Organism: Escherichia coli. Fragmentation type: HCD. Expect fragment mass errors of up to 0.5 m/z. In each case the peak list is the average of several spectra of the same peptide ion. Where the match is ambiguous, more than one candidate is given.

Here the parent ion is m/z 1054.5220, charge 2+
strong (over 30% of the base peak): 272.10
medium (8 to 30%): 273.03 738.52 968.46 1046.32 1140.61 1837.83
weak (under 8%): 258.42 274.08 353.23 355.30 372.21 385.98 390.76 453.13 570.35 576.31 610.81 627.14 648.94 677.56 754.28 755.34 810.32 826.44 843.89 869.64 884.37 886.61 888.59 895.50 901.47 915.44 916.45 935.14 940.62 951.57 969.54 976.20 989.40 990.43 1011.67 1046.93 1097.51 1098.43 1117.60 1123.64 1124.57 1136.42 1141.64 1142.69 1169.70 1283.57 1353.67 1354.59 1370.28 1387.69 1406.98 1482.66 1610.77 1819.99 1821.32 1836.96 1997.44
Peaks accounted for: 272.10 y2+ | 968.46 y8+ | 1097.51 y9+ | 1353.67 y12+ | 677.56 y12++ | 869.64 y15++ | 826.44 b7+ | 940.62 b8+ | 1140.61 b10+ | 1836.96 b16+ | 353.23 b3-H2O+ | 738.52 b6-NH3+ | 1123.64 b10-NH3+ | 1819.99 b16-NH3+ | 1046.32 prec-NH3++ | 969.54 y8+ isotope | 1124.57 b10-NH3+ isotope | 1141.64 b10+ isotope | 1354.59 y12+ isotope
Potential peptides:
- KLEQQQANAEPEQQVDPR, confident, 99%
Chemical formula: C87H142N28O33 | Intensity explained: 54% | Bonds covered: 7 of 17 | From protein: Ion-translocating oxidoreductase complex subunit C (rsxC, P77611) | Species: Escherichia coli | Order taken from the database: K1-E3, P11-D16, P17-R18